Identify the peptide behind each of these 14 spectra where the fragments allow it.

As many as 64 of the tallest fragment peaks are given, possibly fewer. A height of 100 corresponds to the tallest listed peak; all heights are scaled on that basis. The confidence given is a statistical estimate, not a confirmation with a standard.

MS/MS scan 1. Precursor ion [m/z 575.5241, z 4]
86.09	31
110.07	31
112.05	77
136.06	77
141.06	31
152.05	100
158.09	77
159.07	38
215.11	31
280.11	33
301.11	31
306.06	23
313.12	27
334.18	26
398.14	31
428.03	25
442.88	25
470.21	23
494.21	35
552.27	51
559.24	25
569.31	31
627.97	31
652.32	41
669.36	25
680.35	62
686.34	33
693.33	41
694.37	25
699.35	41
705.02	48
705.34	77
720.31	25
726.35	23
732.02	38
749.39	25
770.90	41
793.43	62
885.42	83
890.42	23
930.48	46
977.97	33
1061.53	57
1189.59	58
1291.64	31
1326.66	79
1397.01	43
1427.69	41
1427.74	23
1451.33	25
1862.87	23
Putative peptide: NAGTGQDNLTHQMHLQETFR isolated at M+1
Probability correct: 0.50
Close rivals: N(+0.98)AGTGQDNLTHQMHLQETFR 0.40
Either deamidation, or the instrument picked a heavier isotope.
Source protein: 2-oxoadipate dioxygenase/decarboxylase (ydcJ, P76097)
Residues: 312-331
Species: Escherichia coli
Precursor neutral mass: 2298.067 Da (M+1 peak)
Explained peaks for the leading candidate: 885.42: y14²⁺, 1326.66: y10, 705.34: y11-H2O²⁺, 680.35: y5, 793.43: y6, 1189.59: y9, 1061.53: y8, 552.27: y4, 705.02: y18³⁺, 930.48: y7, 652.32: y16³⁺, 770.90: y12²⁺, 1427.69: y11, 977.97: y16²⁺, 215.11: a3, 301.11: internal GQD, 442.88: y10³⁺

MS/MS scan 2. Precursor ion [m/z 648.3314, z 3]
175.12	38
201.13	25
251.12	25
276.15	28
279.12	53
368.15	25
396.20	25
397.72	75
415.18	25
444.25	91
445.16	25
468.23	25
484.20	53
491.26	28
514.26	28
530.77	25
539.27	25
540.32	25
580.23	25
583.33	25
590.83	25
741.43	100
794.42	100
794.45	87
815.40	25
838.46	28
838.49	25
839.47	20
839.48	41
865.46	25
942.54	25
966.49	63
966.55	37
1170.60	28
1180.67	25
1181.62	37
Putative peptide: MFQQEVTITAPNGLHTR
Probability correct: 0.90
Chemical formula: C84H135N25O26S
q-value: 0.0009
Source protein: Phosphocarrier protein HPr (ptsH, P0AA06)
Residues: 1-17
Species: Escherichia coli
Precursor neutral mass: 1941.972 Da
Explained peaks: 794.42: y7, 397.72: y7²⁺, 279.12: b2, 175.12: y1, 251.12: a2, 396.20: y3-NH3, 583.33: y5, 590.83: y11²⁺, 865.46: y8

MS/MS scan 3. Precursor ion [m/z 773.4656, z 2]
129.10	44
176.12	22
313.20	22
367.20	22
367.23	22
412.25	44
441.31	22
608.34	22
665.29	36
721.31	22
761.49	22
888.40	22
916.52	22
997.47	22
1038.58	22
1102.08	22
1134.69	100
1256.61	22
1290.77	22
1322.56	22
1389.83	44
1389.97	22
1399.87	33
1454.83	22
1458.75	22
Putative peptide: unknown
Precursor neutral mass: 1544.917 Da

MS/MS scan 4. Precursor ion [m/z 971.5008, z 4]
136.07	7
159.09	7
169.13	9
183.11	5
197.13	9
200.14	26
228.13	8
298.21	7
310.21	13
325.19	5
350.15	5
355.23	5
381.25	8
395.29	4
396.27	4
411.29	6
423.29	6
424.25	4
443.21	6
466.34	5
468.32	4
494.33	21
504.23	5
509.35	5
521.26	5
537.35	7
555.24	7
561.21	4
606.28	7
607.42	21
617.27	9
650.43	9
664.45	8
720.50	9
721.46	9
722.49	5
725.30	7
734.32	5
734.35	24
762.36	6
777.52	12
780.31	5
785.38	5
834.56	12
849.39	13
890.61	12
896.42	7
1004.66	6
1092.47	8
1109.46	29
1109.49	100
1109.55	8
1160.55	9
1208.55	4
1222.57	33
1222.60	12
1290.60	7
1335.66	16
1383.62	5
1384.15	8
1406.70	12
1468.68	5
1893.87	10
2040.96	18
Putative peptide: NLPVLLALIGIWYN(+0.98)NFFGAETEAILPYDQYMHR
Probability correct: 0.35
Close rivals: NLPVLLALIGIWYNNFFGAETEAILPYDQYMHR isolated at M+1 0.25; NLPVLLALIGIWYNN(+0.98)FFGAETEAILPYDQYMHR 0.25
Either deamidation, or the instrument picked a heavier isotope.
Source protein: Glucose-6-phosphate isomerase (pgi, P0A6T2)
Residues: 312-344
Species: Escherichia coli
Precursor neutral mass: 3881.974 Da
Explained peaks for the leading candidate: 1109.49: y8, 1222.57: y9, 200.14: a2, 734.35: y5, 607.42: internal PVLLAL, 494.33: internal PVLLA, 2040.96: y17, 1335.66: y10, 310.21: internal LPV, 1406.70: y11, 834.56: b8, 1893.87: y16, 650.43: b6, 721.46: b7, 228.13: b2, 1092.47: y8-NH3, 298.21: internal LLA, 136.07: Imm-Y, 537.35: b5, 606.28: y4, 555.24: y8²⁺, 1290.60: y21²⁺, 443.21: y3, 1004.66: b10, 325.19: b3, 1383.62: y22²⁺, 509.35: a5, 1468.68: y24²⁺, 355.23: internal ALIG, 424.25: b4

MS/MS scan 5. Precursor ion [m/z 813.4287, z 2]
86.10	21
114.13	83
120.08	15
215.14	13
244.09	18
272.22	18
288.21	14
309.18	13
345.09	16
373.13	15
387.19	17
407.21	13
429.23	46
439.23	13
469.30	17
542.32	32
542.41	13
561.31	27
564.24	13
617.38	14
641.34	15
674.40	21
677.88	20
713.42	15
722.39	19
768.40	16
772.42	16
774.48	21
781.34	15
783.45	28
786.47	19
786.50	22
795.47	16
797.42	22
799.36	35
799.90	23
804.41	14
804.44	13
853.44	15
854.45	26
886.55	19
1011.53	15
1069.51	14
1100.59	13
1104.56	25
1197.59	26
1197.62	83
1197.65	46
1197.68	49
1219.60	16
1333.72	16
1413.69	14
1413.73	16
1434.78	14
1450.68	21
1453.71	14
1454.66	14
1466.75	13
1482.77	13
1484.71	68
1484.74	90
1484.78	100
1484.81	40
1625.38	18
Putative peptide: (+28.03)-IATDPFVGNLTFFR
Probability correct: 0.40
Precursor neutral mass: 1624.843 Da
Explained peaks: 1484.74: y13, 114.13: a1, 429.23: b4, 1197.65: y10, 854.45: y7, 797.42: y6, 86.10: Imm-L/I, 1413.73: y12, 772.42: b7, 120.08: Imm-F, 804.44: precursor-H2O²⁺, 1100.59: y9, 1466.75: y13-H2O

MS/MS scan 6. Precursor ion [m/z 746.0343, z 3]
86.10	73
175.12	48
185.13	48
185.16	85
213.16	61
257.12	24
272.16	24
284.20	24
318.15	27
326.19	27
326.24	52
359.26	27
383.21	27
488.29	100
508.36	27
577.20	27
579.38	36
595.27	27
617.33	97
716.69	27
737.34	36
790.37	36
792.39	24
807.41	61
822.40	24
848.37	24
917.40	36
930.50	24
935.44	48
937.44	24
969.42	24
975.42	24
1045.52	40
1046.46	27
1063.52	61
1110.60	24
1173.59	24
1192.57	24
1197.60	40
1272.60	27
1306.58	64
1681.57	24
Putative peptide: VLIASIM(+15.99)GENEQQW(+3.99)EELAR
Probability correct: 0.90
Chemical formula: C95H154N26O34S
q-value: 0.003
Source protein: NAD-dependent dihydropyrimidine dehydrogenase subunit PreA (preA, Q8X643)
Residues: 103-121
Species: Escherichia coli
Precursor neutral mass: 2235.081 Da
Explained peaks: 617.33: y5, 185.16: a2, 86.10: Imm-L/I, 1306.58: y10, 213.16: b2, 807.41: y6, 1063.52: y8, 326.24: b3, 175.12: y1, 185.13: internal IA, 935.44: y7, 1045.52: y8-H2O, 579.38: b6-H2O, 790.37: y6-NH3, 318.15: internal IM(+15.99)G, 257.12: internal QQ, 272.16: internal IAS, 930.50: b9, 1173.59: b11, 1192.57: y9

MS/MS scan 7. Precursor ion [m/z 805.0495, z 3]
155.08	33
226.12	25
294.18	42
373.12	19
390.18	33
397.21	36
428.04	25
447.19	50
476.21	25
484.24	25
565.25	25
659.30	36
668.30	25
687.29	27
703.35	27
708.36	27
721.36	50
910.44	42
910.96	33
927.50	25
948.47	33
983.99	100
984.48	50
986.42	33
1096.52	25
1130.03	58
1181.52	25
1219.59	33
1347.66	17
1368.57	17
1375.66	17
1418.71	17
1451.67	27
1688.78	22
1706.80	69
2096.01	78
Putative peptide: GPYEFIC(+57.02)TGRPDEGIPAVC(+57.02)FK
Probability correct: 0.90
Chemical formula: C108H161N27O32S2
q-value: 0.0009
Precursor neutral mass: 2412.127 Da
Explained peaks: 983.99: y17²⁺, 2096.01: y18, 1706.80: y15, 1130.03: y19²⁺, 447.19: b4, 721.36: y6, 294.18: y2, 910.44: y16²⁺, 155.08: b2, 1181.52: b10, 1688.78: y15-H2O

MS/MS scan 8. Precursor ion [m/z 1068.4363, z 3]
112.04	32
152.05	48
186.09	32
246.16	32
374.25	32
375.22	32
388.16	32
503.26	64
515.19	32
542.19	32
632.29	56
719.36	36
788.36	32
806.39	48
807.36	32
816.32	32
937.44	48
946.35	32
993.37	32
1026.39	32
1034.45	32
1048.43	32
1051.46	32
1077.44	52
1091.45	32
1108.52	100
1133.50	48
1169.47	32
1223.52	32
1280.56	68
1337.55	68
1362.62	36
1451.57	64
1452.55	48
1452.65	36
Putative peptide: NASNDGSEGMLGAGTGM(+15.99)DANGGN(+0.98)GNMSSEEQAR
Probability correct: 0.40
Close rivals: NASNDGSEGM(+15.99)LGAGTGMDANGGN(+0.98)GNMSSEEQAR 0.40
These differ only in where the modification sits.
Source protein: Peptidoglycan-associated lipoprotein (pal, P0A913)
Residues: 27-59
Species: Escherichia coli
Precursor neutral mass: 3202.287 Da
Explained peaks for the leading candidate: 1337.55: y13, 1451.57: y14, 503.26: y4, 632.29: y5, 246.16: y2, 788.36: y7-H2O, 186.09: b2, 542.19: b6-NH3, 1051.46: y9, 1091.45: y10-NH3, 1223.52: y11

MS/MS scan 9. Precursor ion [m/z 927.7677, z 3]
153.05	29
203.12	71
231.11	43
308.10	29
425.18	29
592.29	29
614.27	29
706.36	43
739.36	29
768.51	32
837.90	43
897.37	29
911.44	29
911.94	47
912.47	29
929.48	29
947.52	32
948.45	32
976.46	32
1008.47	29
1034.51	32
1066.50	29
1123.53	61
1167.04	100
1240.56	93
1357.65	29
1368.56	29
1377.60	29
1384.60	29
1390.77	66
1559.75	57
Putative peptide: MVAFSNYFFDTTQGHSQIN(+0.98)GC(+57.02)TVR
Probability correct: 0.45
Close rivals: MVAFSNYFFDTTQ(+0.98)GHSQINGC(+57.02)TVR 0.35
These differ only in where the modification sits.
Precursor neutral mass: 2780.281 Da
Explained peaks for the leading candidate: 1167.04: y20²⁺, 1240.56: y21²⁺, 203.12: a2, 1123.53: y19²⁺, 1559.75: y14, 911.94: y16²⁺ 13C, 837.90: y15²⁺, 231.11: b2, 948.45: y8, 1357.65: y12, 592.29: y5, 911.44: y16²⁺, 1066.50: y18²⁺

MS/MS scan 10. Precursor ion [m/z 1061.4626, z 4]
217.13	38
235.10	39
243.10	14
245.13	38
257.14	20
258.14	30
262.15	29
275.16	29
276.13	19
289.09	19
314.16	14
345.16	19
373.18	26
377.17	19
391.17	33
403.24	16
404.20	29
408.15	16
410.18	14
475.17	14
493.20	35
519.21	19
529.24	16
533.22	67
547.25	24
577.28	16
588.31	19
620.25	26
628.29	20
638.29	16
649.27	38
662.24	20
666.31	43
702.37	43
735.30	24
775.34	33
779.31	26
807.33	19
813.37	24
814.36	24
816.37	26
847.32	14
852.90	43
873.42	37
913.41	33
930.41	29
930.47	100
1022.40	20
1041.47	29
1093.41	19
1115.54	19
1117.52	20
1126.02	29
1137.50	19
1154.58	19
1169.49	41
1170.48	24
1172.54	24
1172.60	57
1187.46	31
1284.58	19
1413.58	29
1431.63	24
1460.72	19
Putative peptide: N(+0.98)FQQFFGDDSPFC(+57.02)QEGSPFQSSPFC(+57.02)QGGQGGNGGGQQQK
Probability correct: 0.35
Close rivals: NFQ(+0.98)QFFGDDSPFC(+57.02)QEGSPFQSSPFC(+57.02)QGGQGGNGGGQQQK 0.20
These differ only in where the modification sits.
Precursor neutral mass: 4241.821 Da
Explained peaks for the leading candidate: 533.22: internal PFC(+57.02)Q, 852.90: y17²⁺, 649.27: b5-NH3, 873.42: y9, 391.17: b3, 913.41: y10-NH3, 1187.46: b10, 258.14: y2-NH3, 404.20: internal FQQ, 1413.58: b12-H2O, 1041.47: y11-NH3, 1126.02: y22²⁺, 1172.54: y13, 628.29: y6-NH3, 519.21: b4, 588.31: y5

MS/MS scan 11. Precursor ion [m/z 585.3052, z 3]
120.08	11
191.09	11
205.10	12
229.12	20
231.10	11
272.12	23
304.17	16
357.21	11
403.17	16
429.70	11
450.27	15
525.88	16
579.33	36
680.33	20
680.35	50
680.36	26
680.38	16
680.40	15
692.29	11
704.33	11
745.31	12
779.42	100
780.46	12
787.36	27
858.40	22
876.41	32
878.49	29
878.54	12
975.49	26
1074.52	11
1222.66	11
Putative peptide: IDGVFGDTAVVTEW(+3.99)LK
Probability correct: 0.40
Precursor neutral mass: 1752.894 Da
Explained peaks: 779.42: y6, 876.41: b9, 878.49: y7, 787.36: b8-H2O, 680.36: y5, 975.49: b10, 272.12: internal DGV, 858.40: b9-H2O, 304.17: internal W(+3.99)L, 450.27: y3, 205.10: internal FG, 120.08: Imm-F, 704.33: b7

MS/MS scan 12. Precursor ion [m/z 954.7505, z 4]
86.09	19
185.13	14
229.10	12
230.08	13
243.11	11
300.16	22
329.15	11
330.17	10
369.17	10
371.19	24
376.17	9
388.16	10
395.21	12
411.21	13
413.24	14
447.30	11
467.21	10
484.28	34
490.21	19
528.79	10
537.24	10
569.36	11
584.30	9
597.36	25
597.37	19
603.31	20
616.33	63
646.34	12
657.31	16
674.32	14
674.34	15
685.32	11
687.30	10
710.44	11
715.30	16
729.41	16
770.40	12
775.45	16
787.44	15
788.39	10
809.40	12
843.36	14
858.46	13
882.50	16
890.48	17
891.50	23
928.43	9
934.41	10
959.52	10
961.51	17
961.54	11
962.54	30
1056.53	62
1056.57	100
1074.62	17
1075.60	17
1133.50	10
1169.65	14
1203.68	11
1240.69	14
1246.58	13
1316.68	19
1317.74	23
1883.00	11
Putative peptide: AIIDAILN(+0.98)GSLDNAETFTLPMFNLAIPTELPGVDTK
Probability correct: 0.70
Close rivals: AIIDAILNGSLDNAETFTLPMFNLAIPTELPGVDTK isolated at M+1 0.10; AIIDAILNGSLDN(+0.98)AETFTLPMFNLAIPTELPGVDTK 0.05
Either deamidation, or the instrument picked a heavier isotope.
Source protein: Phosphoenolpyruvate carboxykinase (ATP) (pckA, Q8X733)
Residues: 457-492
Species: Escherichia coli
Precursor neutral mass: 3814.973 Da
Explained peaks for the leading candidate: 1056.57: y10, 616.33: y6, 484.28: b5, 597.36: b6, 300.16: y6-NH3²⁺, 729.41: y7, 882.50: b9, 185.13: b2, 1169.65: y11, 1240.69: y12, 413.24: b4, 858.46: y8, 710.44: b7, 528.79: y10²⁺, 959.52: y9

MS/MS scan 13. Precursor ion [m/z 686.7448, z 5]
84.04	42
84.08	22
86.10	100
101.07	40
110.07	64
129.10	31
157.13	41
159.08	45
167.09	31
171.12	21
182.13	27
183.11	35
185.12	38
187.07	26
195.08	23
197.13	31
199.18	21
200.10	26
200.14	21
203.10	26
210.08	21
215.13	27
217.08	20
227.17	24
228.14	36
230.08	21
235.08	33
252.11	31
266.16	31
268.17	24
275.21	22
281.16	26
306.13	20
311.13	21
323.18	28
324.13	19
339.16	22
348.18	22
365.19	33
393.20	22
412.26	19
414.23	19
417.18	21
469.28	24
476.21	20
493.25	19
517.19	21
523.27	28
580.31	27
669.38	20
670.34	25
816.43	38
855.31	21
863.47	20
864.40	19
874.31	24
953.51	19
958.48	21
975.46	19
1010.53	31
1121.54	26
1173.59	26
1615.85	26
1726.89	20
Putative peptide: DANDTGSTEVQVALLTAQINHLQGHFAEH(+57.02)KK
Probability correct: 0.30
Precursor neutral mass: 3428.688 Da
Explained peaks: 86.10: Imm-L/I, 110.07: Imm-H, 159.08: a2, 84.04: Imm-E-H2O, 101.07: Imm-Q, 816.43: y6, 1010.53: y8, 129.10: y1-H2O, 580.31: y4-H2O, 1121.54: y9-NH3, 1615.85: y13, 874.31: b9-NH3, 84.08: Imm-K-NH3, 958.48: y16²⁺, 517.19: b5, 669.38: y5, 1726.89: y14-NH3, 412.26: internal QVAL, 493.25: internal QINH, 953.51: y7

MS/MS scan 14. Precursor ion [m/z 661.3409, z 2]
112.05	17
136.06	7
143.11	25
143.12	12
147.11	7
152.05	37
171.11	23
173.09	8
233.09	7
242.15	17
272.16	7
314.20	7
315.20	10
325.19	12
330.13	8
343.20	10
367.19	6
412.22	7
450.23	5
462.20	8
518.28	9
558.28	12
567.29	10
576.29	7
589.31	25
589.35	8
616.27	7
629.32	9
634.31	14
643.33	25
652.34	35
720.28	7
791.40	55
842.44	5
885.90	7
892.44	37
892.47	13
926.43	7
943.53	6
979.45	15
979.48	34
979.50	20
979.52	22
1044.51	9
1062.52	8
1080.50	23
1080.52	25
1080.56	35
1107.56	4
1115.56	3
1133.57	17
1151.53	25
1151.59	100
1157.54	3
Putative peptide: AVATSTMAAEEIK
Probability correct: 0.99
Chemical formula: C55H96N14O21S
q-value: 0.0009
Source protein: PTS system galactitol-specific EIIB component (gatB, P0A436)
Residues: 12-24
Species: Escherichia coli
Precursor neutral mass: 1320.667 Da
Explained peaks: 791.40: y7, 892.44: y8, 652.34: precursor-H2O²⁺, 979.48: y9, 1080.52: y10, 589.31: y5, 643.33: y6-NH3, 171.11: b2, 1133.57: y11-H2O, 242.15: b3, 325.19: b4-H2O, 343.20: b4, 518.28: y4, 1062.52: y10-H2O, 412.22: b5-H2O, 272.16: internal VAT, 576.29: y11²⁺, 1157.54: b12-H2O

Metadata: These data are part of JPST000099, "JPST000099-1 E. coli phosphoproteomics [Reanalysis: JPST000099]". The sample comes from Escherichia coli. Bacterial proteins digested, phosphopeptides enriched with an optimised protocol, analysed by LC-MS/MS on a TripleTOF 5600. Digestion was done with trypsin. These spectra were measured on TripleTOF 5600.